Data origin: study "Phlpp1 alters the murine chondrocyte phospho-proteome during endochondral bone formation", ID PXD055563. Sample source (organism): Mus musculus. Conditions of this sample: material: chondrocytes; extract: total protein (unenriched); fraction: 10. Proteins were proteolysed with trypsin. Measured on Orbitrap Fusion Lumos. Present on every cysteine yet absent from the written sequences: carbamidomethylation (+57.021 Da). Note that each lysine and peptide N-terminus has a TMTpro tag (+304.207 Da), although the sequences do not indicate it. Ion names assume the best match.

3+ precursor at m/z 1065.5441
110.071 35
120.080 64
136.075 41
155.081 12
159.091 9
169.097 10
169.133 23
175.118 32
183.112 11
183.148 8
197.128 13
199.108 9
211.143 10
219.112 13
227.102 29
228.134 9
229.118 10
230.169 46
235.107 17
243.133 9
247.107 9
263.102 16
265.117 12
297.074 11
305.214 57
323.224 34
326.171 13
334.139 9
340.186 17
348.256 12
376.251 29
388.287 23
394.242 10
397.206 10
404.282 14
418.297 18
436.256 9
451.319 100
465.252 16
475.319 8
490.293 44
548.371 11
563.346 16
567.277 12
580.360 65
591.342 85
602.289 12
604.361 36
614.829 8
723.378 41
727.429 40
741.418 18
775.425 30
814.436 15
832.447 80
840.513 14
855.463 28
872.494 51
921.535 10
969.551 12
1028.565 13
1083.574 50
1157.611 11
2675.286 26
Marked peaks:
451.319  y1 +K
580.360  y2 +E
727.429  y3 +F
840.513  y4 +L
969.551  y5 +E
376.251  b1 +A
490.293  b2 +N
591.342  b3 +T
775.425  b5 +PS
832.447  b6 +G
1028.565  b8 +PV
1157.611  b9 +E
814.436  b6-18
348.256  a1
563.346  a3
155.081  int GP
169.133  int PV-28
197.128  int PV
199.108  int TP
219.112  int AF
227.102  int PE
229.118  int VE
235.107  int FD-28
243.133  int EL
263.102  int FD
326.171  int PVE
334.139  int AFD
340.186  int PEL
397.206  int PVEA
567.277  int PSGPVE
120.080  imm F
136.075  imm Y
305.214  intact tag
Proposed sequence: ANTPSGPVEAFDFAEYQPELFEK
Match probability: 0.99
Modified residues: only the fixed ones | Chemical formula: C135[13C]14H218N28[15N]4O45 | Calculated monoisotopic mass: 3193.6105 Da | Precursor error: -0.0 ppm | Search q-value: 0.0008 | Protein: Collagen alpha-3(VI) chain (Col6a3, E9PWQ3) | Protein positions: 1888-1910 | Peptide ends: one end was not made by the enzyme | Stretches of unproven order: P4-S5, P7-V8, A10-P18